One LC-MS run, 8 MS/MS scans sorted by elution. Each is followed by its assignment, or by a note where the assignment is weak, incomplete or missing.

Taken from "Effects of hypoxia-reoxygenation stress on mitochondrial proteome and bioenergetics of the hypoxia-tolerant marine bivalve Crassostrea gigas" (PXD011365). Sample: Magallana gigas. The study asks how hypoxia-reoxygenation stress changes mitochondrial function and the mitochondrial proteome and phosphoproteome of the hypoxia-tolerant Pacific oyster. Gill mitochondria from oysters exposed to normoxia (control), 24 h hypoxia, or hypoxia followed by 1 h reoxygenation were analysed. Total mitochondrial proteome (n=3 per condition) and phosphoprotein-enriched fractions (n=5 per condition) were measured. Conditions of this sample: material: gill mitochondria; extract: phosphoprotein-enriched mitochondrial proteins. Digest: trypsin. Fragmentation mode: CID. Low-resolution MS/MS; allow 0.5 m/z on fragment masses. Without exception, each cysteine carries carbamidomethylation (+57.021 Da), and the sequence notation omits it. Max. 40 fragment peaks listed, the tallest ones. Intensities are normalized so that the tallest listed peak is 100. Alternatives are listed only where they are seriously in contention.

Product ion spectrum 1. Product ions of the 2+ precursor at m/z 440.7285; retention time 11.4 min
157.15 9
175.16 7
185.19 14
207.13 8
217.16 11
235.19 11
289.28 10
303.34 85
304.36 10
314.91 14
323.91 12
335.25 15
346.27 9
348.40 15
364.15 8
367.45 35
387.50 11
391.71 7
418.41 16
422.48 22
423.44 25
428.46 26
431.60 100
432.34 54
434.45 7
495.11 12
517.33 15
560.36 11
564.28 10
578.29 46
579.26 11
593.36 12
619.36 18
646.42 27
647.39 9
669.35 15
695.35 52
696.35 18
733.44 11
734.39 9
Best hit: FSEVDKR - 0.99
Mass error: -2.9 ppm
Precursor neutral mass: 879.442 Da
Marked peaks: 157.15 [y1-H2O] | 175.16 [y1] | 207.13 [a2] | 217.16 [b2-H2O] | 235.19 [b2] | 303.34 [y2] | 323.91 [y5²⁺] | 346.27 [b3-H2O] | 364.15 [b3] | 367.45 [y6²⁺] | 418.41 [y3] | 431.60 [precursor-H2O²⁺] | 517.33 [y4] | 560.36 [b5-H2O] | 578.29 [b5] | 579.26 [b5+i] | 646.42 [y5] | 647.39 [y5+i] | 733.44 [y6]

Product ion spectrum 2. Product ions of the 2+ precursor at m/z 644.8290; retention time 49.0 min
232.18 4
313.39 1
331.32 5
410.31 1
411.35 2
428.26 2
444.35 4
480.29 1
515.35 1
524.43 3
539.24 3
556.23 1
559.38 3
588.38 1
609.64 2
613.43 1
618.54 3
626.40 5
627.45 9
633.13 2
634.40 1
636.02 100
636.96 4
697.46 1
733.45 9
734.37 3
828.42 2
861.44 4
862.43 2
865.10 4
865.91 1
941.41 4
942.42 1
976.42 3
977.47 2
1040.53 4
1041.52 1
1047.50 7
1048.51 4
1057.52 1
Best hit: QIADQSSDIVGR - 0.99
Mass error: +1.2 ppm
Precursor neutral mass: 1287.643 Da
Marked peaks: 232.18 [y2] | 331.32 [y3] | 411.35 [b4-NH3] | 428.26 [b4] | 444.35 [y4] | 524.43 [y10²⁺] | 539.24 [b5-NH3] | 559.38 [y5] | 626.40 [b6-NH3] | 636.02 [precursor-H2O²⁺] | 733.45 [y7] | 734.37 [y7+i] | 861.44 [y8] | 862.43 [y8+i] | 941.41 [b9-NH3] | 942.42 [b9-NH3+i] | 976.42 [y9] | 977.47 [y9+i] | 1040.53 [b10-NH3] | 1041.52 [b10-NH3+i] | 1047.50 [y10] | 1048.51 [y10+i] | 1057.52 [b10]

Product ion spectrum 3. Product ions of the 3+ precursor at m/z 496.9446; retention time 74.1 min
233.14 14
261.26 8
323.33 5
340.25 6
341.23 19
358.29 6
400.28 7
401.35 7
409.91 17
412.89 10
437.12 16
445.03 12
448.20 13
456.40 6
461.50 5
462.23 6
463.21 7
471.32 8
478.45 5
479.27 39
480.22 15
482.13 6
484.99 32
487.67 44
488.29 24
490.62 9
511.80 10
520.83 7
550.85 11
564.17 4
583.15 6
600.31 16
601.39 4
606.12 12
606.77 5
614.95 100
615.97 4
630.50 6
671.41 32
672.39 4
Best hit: FLKPFGQAELGGPK - 0.99
Mass error: -1.1 ppm
Precursor neutral mass: 1487.812 Da
Marked peaks: 233.14 [a2] | 261.26 [b2] | 340.25 [y4-H2O] | 341.23 [y4-NH3] | 358.29 [y4] | 400.28 [y8²⁺] | 409.91 [b7²⁺] | 448.20 [y13³⁺] | 471.32 [y5] | 550.85 [y11²⁺] | 600.31 [y6] | 601.39 [y6+i] | 614.95 [y12²⁺] | 671.41 [y7 or y13²⁺]

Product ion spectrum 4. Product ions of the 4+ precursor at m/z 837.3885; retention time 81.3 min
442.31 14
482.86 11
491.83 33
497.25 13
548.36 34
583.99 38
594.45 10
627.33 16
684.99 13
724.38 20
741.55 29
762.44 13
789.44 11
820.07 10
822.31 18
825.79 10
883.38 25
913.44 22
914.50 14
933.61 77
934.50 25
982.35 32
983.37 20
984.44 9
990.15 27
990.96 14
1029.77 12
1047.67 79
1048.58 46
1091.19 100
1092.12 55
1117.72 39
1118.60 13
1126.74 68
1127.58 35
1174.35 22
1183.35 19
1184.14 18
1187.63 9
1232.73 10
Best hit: HSGDTDQAAVLASDIPVTSTKEEEDSGSTGVDK - 0.90
Mass error: -2.5 ppm
Precursor neutral mass: 3345.525 Da
Marked peaks: 442.31 [b9²⁺] | 491.83 [b10²⁺] | 548.36 [b11²⁺] | 583.99 [b12²⁺] | 684.99 [b14²⁺] | 822.31 [y24³⁺ or b24-H2O³⁺] | 883.38 [b9] | 933.61 [y18²⁺ or b19²⁺] | 982.35 [b10] | 983.37 [b10+i] | 990.15 [y19²⁺] | 1047.67 [y20²⁺] | 1091.19 [y21²⁺] | 1126.74 [y22²⁺] | 1183.35 [y23²⁺] | 1232.73 [y24²⁺ or b24-H2O²⁺]

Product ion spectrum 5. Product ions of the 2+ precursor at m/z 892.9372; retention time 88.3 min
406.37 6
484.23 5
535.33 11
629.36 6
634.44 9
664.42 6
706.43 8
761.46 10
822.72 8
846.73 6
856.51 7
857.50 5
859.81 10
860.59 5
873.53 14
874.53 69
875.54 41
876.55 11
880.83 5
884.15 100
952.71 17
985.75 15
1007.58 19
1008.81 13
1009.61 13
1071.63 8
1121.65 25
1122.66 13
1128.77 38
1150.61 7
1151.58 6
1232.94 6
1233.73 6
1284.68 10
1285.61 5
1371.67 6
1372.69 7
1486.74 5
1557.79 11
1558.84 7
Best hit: QVADSYNIPYVETSAK - 0.99
Mass error: -1.7 ppm
Precursor neutral mass: 1783.860 Da
Marked peaks: 406.37 [y4] | 484.23 [b5-NH3] | 535.33 [y5] | 634.44 [y6] | 664.42 [b6] | 761.46 [b7-NH3] | 873.53 [b8-H2O] | 874.53 [b8-NH3] | 875.54 [b8-NH3+i] | 884.15 [precursor-H2O²⁺] | 1007.58 [y9] | 1121.65 [y10] | 1122.66 [y10+i] | 1151.58 [b10] | 1233.73 [b11-NH3] | 1284.68 [y11] | 1285.61 [y11+i] | 1371.67 [y12] | 1486.74 [y13] | 1557.79 [y14] | 1558.84 [y14+i]

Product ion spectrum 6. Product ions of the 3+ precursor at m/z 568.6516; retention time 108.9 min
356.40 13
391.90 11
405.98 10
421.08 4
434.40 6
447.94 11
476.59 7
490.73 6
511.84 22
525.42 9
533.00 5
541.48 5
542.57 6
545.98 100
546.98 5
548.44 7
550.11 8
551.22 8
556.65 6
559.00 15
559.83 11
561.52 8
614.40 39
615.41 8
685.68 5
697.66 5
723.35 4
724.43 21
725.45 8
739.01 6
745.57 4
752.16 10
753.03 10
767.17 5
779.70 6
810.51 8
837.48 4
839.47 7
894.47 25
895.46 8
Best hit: LKGESVPVGIDWLYK - 0.99
Mass error: +2.1 ppm
Precursor neutral mass: 1702.933 Da
Marked peaks: 356.40 [b7²⁺] | 405.98 [b8²⁺] | 434.40 [b9²⁺] | 447.94 [y7²⁺] | 490.73 [b10²⁺] | 545.98 [y9²⁺] | 548.44 [b11²⁺] | 614.40 [b6] | 615.41 [b6+i] | 724.43 [y5] | 725.45 [y5+i] | 779.70 [b14²⁺] | 810.51 [b8] | 837.48 [y6] | 894.47 [y7] | 895.46 [y7+i]

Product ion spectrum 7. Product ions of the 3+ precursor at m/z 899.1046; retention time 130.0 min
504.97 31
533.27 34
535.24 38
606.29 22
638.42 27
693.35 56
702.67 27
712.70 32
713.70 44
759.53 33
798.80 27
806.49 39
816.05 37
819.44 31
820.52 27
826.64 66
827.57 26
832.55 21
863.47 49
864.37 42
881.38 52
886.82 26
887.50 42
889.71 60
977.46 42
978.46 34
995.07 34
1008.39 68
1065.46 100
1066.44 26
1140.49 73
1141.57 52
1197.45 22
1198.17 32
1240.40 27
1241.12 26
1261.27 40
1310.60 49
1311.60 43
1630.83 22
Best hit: APVSVAELGEQYCLLGPYNEACVR - 0.60
Precursor neutral mass: 2694.292 Da
Marked peaks: 504.97 [y8²⁺ or y4] | 533.27 [y9²⁺] | 702.67 [b13²⁺] | 759.53 [b14²⁺] | 798.80 [y13-H2O²⁺] | 806.49 [b9-H2O] | 816.05 [b15²⁺] | 1008.39 [y8] | 1065.46 [y9] | 1066.44 [y9+i] | 1261.27 [b23²⁺] | 1630.83 [b15]

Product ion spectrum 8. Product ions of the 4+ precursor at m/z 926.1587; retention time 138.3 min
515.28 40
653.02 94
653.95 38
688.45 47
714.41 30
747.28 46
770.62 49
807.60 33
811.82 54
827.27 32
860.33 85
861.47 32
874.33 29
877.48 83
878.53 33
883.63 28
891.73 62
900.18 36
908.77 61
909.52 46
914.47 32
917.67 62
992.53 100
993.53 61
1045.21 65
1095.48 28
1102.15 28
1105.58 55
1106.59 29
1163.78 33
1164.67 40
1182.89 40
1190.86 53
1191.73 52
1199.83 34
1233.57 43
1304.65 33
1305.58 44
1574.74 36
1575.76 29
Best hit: NSDWSNNLQINDVIGNTNNNVAPLSCCSFYDR - 0.60
Precursor neutral mass: 3700.606 Da
Marked peaks: 653.02 [y10²⁺] | 688.45 [y11²⁺] | 1045.21 [y18²⁺] | 1105.58 [b20-H2O²⁺] | 1199.83 [b22²⁺] | 1304.65 [y10 or b24²⁺]